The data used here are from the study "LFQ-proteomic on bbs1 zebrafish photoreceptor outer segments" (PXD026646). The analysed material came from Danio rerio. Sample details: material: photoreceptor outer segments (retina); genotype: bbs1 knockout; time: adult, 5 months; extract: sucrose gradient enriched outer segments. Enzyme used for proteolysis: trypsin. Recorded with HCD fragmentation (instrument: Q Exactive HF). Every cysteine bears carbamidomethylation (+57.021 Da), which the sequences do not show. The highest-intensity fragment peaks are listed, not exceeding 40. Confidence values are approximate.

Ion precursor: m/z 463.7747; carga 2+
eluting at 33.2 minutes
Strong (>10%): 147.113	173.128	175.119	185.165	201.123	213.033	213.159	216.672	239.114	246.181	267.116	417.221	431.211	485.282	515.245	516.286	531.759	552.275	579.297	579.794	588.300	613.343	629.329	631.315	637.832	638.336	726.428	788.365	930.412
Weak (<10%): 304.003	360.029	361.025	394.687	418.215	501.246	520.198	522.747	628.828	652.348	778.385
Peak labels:
| m/z | ion |
|---|---|
| 173.128 | a2 |
| 175.119 | y1 |
| 201.123 | b2 |
| 485.282 | y4 |
| 613.343 | y5 |
| 726.428 | y6 |
Proposed sequence: TVIQNVPR
Probability correct: 0.90
Chemical formula: C40H71N13O12
Error: +0.4 ppm
Matched intensity: 15%
Bonds covered: 4 of 7
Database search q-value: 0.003
Protein: Neurobeachin (nbeaa, E7EZD1)
Taxon: Danio rerio
Stretches of unproven order: T1-V2, N5-P7